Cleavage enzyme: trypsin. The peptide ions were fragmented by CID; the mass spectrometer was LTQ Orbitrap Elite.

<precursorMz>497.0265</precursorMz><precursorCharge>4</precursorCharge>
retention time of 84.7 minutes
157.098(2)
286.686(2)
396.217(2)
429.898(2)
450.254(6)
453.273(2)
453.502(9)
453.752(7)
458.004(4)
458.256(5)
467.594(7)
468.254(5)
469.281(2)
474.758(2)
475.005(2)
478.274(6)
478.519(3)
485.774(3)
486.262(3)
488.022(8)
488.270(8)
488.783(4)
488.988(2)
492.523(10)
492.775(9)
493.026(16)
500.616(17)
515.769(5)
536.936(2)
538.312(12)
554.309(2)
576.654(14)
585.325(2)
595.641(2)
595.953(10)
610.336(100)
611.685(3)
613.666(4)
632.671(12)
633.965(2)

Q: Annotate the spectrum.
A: y4++ (286.686); y8++ (515.769); y9+++ +R (396.217); y10+++ +T (429.898); y11+++ +I (467.594); y12+++ +V (500.616); y13+++ +I (538.312); y14+++ +D (576.654); y15+++ +T (610.336); y15++++ (458.004); b2 +GV (157.098); b5 +TDI (486.262); b6 +V (585.325); b9-H2O++ (469.281); precursor-H2O++++ (492.523); precursor-NH3++++ (492.775); y15++++ isotope (458.256); precursor-NH3++++ isotope (493.026)

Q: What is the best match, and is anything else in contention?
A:
#1 GVTDIVITREEAEQIRR: 99%